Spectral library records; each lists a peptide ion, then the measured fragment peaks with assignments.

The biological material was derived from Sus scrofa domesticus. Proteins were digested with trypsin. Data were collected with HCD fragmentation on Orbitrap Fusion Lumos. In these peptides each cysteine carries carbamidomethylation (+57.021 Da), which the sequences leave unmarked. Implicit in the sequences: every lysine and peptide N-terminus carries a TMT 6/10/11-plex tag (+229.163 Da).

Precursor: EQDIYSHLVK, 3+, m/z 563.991
peak_mz: 110.071 I: 50.6 ann: imm(H); peak_mz: 120.081 I: 5.9; peak_mz: 136.075 I: 25.4 ann: imm(Y); peak_mz: 158.092 I: 3.1; peak_mz: 173.149 I: 2.9; peak_mz: 175.119 I: 12.3; peak_mz: 176.159 I: 2.8; peak_mz: 179.092 I: 3.6; peak_mz: 181.595 I: 5.7; peak_mz: 188.159 I: 4.9;
peak_mz: 197.103 I: 6.0 ann: int(SH-CO); peak_mz: 201.123 I: 2.8; peak_mz: 207.087 I: 3.4 ann: int(SH-H2O); peak_mz: 223.155 I: 8.0 ann: int(HL-CO); peak_mz: 225.098 I: 8.1 ann: int(SH); peak_mz: 230.170 I: 70.8 ann: intact tag; peak_mz: 230.176 I: 3.8; peak_mz: 248.085 I: 3.4; peak_mz: 248.180 I: 13.1; peak_mz: 251.150 I: 6.9 ann: int(HL);
peak_mz: 287.191 I: 4.8; peak_mz: 315.259 I: 3.3; peak_mz: 317.202 I: 5.1; peak_mz: 331.217 I: 4.1 ann: a1; peak_mz: 338.182 I: 5.0 ann: int(SHL); peak_mz: 343.254 I: 5.0; peak_mz: 344.213 I: 3.6; peak_mz: 359.213 I: 10.8 ann: b1; peak_mz: 363.247 I: 4.4 ann: y4^2; peak_mz: 372.280 I: 3.8;
peak_mz: 373.284 I: 4.4; peak_mz: 376.276 I: 69.6 ann: y1; peak_mz: 400.276 I: 7.6; peak_mz: 401.279 I: 10.5; peak_mz: 443.282 I: 4.2; peak_mz: 445.262 I: 3.1; peak_mz: 447.313 I: 3.5; peak_mz: 471.313 I: 6.5; peak_mz: 475.344 I: 60.1 ann: y2; peak_mz: 477.323 I: 3.4;
peak_mz: 487.272 I: 8.8 ann: b2; peak_mz: 509.303 I: 10.5; peak_mz: 530.313 I: 6.1; peak_mz: 532.332 I: 9.3; peak_mz: 536.347 I: 7.0; peak_mz: 542.350 I: 4.7; peak_mz: 544.328 I: 3.1; peak_mz: 546.345 I: 4.1; peak_mz: 577.356 I: 3.7; peak_mz: 588.428 I: 38.6 ann: y3;
peak_mz: 602.299 I: 100.0 ann: b3; peak_mz: 614.373 I: 3.2; peak_mz: 686.367 I: 23.9; peak_mz: 687.387 I: 6.0 ann: a4; peak_mz: 715.382 I: 41.5 ann: b4; peak_mz: 725.487 I: 6.8 ann: y4; peak_mz: 757.404 I: 15.3; peak_mz: 812.519 I: 3.5 ann: y5; peak_mz: 850.450 I: 5.8 ann: a5; peak_mz: 875.385 I: 2.9;
peak_mz: 878.446 I: 22.9 ann: b5; peak_mz: 937.482 I: 8.0 ann: a6; peak_mz: 947.467 I: 22.2 ann: b6-H2O; peak_mz: 965.478 I: 22.7 ann: b6
Posterior probability: 99%